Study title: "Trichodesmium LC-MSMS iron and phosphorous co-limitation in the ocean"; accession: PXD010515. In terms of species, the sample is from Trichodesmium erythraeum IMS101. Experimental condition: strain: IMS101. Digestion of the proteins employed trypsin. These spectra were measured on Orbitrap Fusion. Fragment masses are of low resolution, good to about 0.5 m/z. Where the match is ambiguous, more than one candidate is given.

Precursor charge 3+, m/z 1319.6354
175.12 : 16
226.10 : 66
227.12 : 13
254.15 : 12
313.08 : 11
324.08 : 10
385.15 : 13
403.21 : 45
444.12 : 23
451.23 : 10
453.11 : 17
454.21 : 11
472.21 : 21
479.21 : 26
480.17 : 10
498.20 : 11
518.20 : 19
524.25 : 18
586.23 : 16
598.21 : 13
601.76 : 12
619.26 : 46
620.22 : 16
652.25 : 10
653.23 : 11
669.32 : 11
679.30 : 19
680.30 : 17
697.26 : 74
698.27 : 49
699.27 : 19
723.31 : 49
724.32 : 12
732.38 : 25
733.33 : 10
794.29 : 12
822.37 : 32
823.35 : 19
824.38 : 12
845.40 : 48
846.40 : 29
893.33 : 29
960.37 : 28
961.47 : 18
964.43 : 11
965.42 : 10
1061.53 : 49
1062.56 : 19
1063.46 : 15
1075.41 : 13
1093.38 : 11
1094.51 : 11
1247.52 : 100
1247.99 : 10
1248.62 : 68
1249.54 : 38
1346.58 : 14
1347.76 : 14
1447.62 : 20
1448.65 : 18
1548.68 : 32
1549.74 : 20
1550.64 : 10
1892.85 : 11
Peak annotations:
- y1+ +R, 175.12
- y3+ +LD, 403.21
- y4+ +D, 518.20
- y5+ +T, 619.26
- y6+ +L, 732.38
- y7+ +L, 845.40
- y8+ +D, 960.37
- y9+ +T, 1061.53
- y10+ +W, 1247.52
- y11+ +V, 1346.58
- y12+ +T, 1447.62
- y13+ +T, 1548.68
- y16+ +GTW, 1892.85
- b4+, 444.12
- b6+ +PG, 598.21
- b7+ +V, 697.26
- b8+ +P, 794.29
- y3-H2O+, 385.15
- b5-NH3+, 524.25
- b7-H2O+, 679.30
- a7+, 669.32
- y5+ isotope, 620.22
- y6+ isotope, 733.33
- y7+ isotope, 846.40
- y8+ isotope, 961.47
- y9+ isotope, 1062.56
- y11+ isotope, 1347.76
- y13+ isotope, 1549.74
Assignment: MSPQPGVPPEEAGAAVAAESSTGTWTTVWTDLLTDLDR - fairly confident
Formula: C172H266N44O61S; Monoisotopic mass: 3955.8786 Da; Precursor mass error: +1.5 ppm; Share of listed intensity explained: 51%; Cleavages seen: 17 of 37; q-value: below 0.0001; Source protein: Ribulose bisphosphate carboxylase large chain (cbbL, Q10WH6); Organism: Trichodesmium erythraeum; Observed mass: 3955.884 Da